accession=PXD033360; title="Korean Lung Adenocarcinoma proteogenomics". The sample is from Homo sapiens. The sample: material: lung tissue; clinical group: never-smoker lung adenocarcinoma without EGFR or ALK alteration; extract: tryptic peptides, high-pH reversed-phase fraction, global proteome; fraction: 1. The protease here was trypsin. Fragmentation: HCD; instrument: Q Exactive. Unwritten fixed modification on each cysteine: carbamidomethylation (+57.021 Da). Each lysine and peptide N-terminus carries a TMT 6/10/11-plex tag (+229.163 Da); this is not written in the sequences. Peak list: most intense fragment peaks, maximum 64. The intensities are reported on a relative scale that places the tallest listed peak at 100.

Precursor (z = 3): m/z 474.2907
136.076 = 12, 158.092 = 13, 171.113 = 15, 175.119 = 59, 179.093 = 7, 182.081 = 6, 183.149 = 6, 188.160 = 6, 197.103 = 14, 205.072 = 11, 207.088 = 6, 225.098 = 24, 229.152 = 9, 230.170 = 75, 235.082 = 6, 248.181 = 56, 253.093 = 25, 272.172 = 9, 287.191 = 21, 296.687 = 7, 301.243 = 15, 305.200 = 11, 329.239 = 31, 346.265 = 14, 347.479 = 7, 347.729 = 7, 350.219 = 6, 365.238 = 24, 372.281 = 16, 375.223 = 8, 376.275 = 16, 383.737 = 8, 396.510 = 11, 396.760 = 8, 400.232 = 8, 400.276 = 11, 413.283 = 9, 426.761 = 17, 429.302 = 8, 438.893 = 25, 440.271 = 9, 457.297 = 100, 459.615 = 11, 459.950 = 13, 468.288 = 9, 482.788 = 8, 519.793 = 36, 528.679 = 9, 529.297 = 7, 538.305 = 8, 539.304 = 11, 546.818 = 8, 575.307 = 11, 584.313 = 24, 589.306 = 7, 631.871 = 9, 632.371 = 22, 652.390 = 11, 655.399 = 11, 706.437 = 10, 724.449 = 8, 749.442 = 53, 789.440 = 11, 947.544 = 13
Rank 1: VQPTPLRQPR
Conf.: 0.99
Modifications: only the fixed ones | Formula: C60[13C]4H110N19[15N]O16 | Theoretical neutral mass: 1419.8513 Da | Mass error: -0.7 ppm | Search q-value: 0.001 | Protein match: Protein adenylyltransferase SelO, mitochondrial (SELENOO, Q9BVL4) | Taxon: Homo sapiens | Measured neutral mass: 1419.850 Da | Order taken from the database: P3-T4, P5-R7
Annotated peaks:
136.076 = 12 [?], 158.092 = 13 [y1-NH3], 171.113 = 15 [?], 175.119 = 59 [y1], 179.093 = 7 [?], 182.081 = 6 [?], 183.149 = 6 [?], 188.160 = 6 [?], 197.103 = 14 [?], 205.072 = 11 [?], 207.088 = 6 [?], 225.098 = 24 [?], 229.152 = 9 [?], 230.170 = 75 [whole tag], 235.082 = 6 [?], 248.181 = 56 [?], 253.093 = 25 [?], 272.172 = 9 [y2], 287.191 = 21 [?], 296.687 = 7 [?], 301.243 = 15 [a1], 305.200 = 11 [?], 329.239 = 31 [b1], 346.265 = 14 [?], 347.479 = 7 [?], 347.729 = 7 [?], 350.219 = 6 [?], 365.238 = 24 [?], 372.281 = 16 [?], 375.223 = 8 [y6-NH3++], 376.275 = 16 [?], 383.737 = 8 [y6++], 396.510 = 11 [?], 396.760 = 8 [?], 400.232 = 8 [y3], 400.276 = 11 [?], 413.283 = 9 [?], 426.761 = 17 [?], 429.302 = 8 [a2], 438.893 = 25 [?], 440.271 = 9 [b2-NH3], 457.297 = 100 [b2], 459.615 = 11 [?], 459.950 = 13 [?], 468.288 = 9 [p-H2O+++], 482.788 = 8 [y8++], 519.793 = 36 [?], 528.679 = 9 [?], 529.297 = 7 [?], 538.305 = 8 [y9-NH3++], 539.304 = 11 [y4-NH3], 546.818 = 8 [y9++], 575.307 = 11 [?], 584.313 = 24 [?], 589.306 = 7 [?], 631.871 = 9 [?], 632.371 = 22 [?], 652.390 = 11 [y5-NH3], 655.399 = 11 [b4], 706.437 = 10 [?], 724.449 = 8 [?], 749.442 = 53 [y6-NH3], 789.440 = 11 [?], 947.544 = 13 [y8-NH3]